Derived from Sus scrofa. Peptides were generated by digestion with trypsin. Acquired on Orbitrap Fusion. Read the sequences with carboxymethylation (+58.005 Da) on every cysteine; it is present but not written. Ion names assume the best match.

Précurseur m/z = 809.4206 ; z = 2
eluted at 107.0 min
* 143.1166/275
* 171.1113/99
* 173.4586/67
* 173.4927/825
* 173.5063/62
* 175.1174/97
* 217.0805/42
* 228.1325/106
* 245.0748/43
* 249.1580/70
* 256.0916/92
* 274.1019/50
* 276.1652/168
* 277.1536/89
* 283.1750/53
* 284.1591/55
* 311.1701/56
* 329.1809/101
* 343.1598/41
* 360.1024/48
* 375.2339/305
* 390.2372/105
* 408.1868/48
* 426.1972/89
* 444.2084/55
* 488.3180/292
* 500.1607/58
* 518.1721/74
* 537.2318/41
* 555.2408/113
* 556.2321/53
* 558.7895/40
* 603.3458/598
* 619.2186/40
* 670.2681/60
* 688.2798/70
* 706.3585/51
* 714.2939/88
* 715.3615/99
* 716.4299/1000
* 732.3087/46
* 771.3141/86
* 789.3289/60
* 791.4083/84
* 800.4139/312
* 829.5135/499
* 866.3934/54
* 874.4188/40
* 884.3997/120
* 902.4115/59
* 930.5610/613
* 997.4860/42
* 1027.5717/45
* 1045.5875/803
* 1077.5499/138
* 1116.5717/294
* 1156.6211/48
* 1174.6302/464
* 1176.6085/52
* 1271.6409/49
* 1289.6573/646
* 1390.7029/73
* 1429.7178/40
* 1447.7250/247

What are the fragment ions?
y1 +R 175.1174 | y2 +T 276.1652 | y3 +V 375.2339 | y4 +I 488.3180 | y5 +D 603.3458 | y6 +I 716.4299 | y7 +I 829.5135 | y8 +T 930.5610 | y9 +D 1045.5875 | y10 +E 1174.6302 | y11 +D 1289.6573 | y12 +T 1390.7029 | y13 +G 1447.7250 | b2 +GL 171.1113 | b3 +G 228.1325 | b4 +T 329.1809 | b5 +D 444.2084 | b7 +ED 688.2798 | b8 +T 789.3289 | b9 +I 902.4115 | y9-H2O 1027.5717 | y10-H2O 1156.6211 | y11-H2O 1271.6409 | y13-H2O 1429.7178 | y13-H2O(2+) 715.3615 | b4-H2O 311.1701 | b5-H2O 426.1972 | b6-H2O 555.2408 | b7-H2O 670.2681 | b8-H2O 771.3141 | b9-H2O 884.3997 | b10-H2O 997.4860 | a2 143.1166 | a9 874.4188 | parent-H2O(2+) 800.4139 | int. TD 217.0805 | int. DE 245.0748 | int. GTD-H2O 256.0916 | int. GTD 274.1019 | int. DED 360.1024

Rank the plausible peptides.
GLGTDEDTIIDIVTR
Probability: 0.99

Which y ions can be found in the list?
y1, y2, y3, y4, y5, y6, y7, y8, y9, y10, y11, y12 and y13.

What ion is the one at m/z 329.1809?
m/z 329.1809 represents b4, namely the first 4 residues (GLGT), charge 1+.

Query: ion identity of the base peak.
Peak m/z 716.4299 -> y6: the last 6 residues (IDIVTR), charge 1+.

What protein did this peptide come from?
Annexin (A0A8D1TFV6), residues 378 to 392; number of other genes with the same peptide: 38.